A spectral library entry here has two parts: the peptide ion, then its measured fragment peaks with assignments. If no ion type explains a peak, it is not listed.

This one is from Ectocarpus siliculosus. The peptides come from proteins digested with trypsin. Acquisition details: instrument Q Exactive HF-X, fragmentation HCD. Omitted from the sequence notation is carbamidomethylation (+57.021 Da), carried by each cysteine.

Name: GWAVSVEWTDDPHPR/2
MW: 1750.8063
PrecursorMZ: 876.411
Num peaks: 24
143.12 5 int AV-CO
159.09 7 W immonium
171.11 4 int AV
175.12 10 y(1)+
187.11 6 int VS
216.11 8 a(2)+
244.11 41 b(2)+
272.17 18 y(2)+
315.14 57 b(3)+
357.21 4 int AVSV
386.22 5 a(4)+
414.21 8 b(4)+
483.23 11 b(5)-H2O+
501.25 5 b(5)+
506.28 100 y(4)+
621.31 10 y(5)+
736.34 6 y(6)+
837.38 13 y(7)+
1023.46 24 y(8)+
1134.50 4 y(9)-H2O+
1152.51 28 y(9)+
1251.57 11 y(10)+
1338.61 32 y(11)+
1437.67 7 y(12)+
Estimated confidence: 99%

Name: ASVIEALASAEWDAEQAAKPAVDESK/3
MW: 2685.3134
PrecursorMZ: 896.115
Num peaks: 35
200.10 43 int QA
215.14 19 int IE-CO
234.15 19 y(2)+
240.13 63 b(3)-H2O+
243.13 19 int IE
258.15 34 b(3)+
314.17 24 int IEA
371.23 16 b(4)+
478.21 21 y(4)+
482.26 25 b(5)-H2O+
553.30 34 b(6)-H2O+
571.31 19 b(6)+
745.37 100 y(7)+
822.90 19 y(15)++
873.48 25 y(8)+
878.42 15 y(16)-H2O++
887.43 32 y(16)++
922.94 30 y(17)++
944.51 27 y(9)+
966.46 55 y(18)++
1001.97 49 y(19)++
1002.48 66 y(19)++ isotope
1015.55 23 y(10)+
1049.51 25 y(20)-H2O++
1058.52 35 y(20)++
1094.04 29 y(21)++
1126.57 15 y(11)-NH3+
1143.59 16 y(11)+
1158.56 38 y(22)++
1272.64 16 y(12)+
1325.68 23 y(13)-H2O+
1343.68 23 y(13)+
1458.72 19 y(14)+
1459.71 21 y(14)+ isotope
1644.79 15 y(15)+
Estimated confidence: 99%

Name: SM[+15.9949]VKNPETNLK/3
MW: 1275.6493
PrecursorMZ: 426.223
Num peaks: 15
102.06 14 E immonium
129.10 100 y(1)-H2O+
130.09 27 y(1)-NH3+
147.11 45 y(1)+
171.08 11 b(2)-CH4SO+
235.07 24 b(2)+
260.20 14 y(2)+
351.20 42 y(6)++
472.27 11 y(8)++
475.29 42 y(4)+
576.28 13 b(5)+
586.32 11 y(5)-H2O+
604.33 15 y(5)+
701.38 30 y(6)+
815.43 15 y(7)+
Estimated confidence: 99%

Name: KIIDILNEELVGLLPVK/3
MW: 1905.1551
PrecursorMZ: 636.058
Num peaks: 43
147.11 16 y(1)+
169.13 11 b(3)-H2O++
183.15 7 int LP-CO
197.13 12 int PV
201.12 7 int ID-CO
211.14 13 int LP
226.08 5 int NE-H2O
228.14 4 int LN
229.12 5 int ID
241.08 4 int EE-H2O
244.09 11 int NE
246.18 6 y(2)+
259.09 7 int EE
270.18 7 int LVG
325.22 5 y(3)-H2O+
342.20 7 int IID
343.23 100 y(3)+
355.27 11 b(3)+
357.17 4 int LNE
373.14 8 int NEE
383.26 4 int LVGL
452.28 4 b(4)-H2O+
455.29 4 int IIDI
456.32 20 y(4)+
470.29 12 b(4)+
486.22 4 int LNEE
555.39 5 a(5)+
569.41 9 y(5)+
583.38 27 b(5)+
626.42 89 y(6)+
668.47 4 a(6)+
696.47 19 b(6)+
725.49 54 y(7)+
810.52 12 b(7)+
838.58 20 y(8)+
922.53 4 b(8)-NH3+
939.55 18 b(8)+
967.62 8 y(9)+
1051.57 7 b(9)-NH3+
1068.59 42 b(9)+
1096.65 4 y(10)+
1164.66 4 b(10)-NH3+
1181.68 15 b(10)+
Estimated confidence: 99%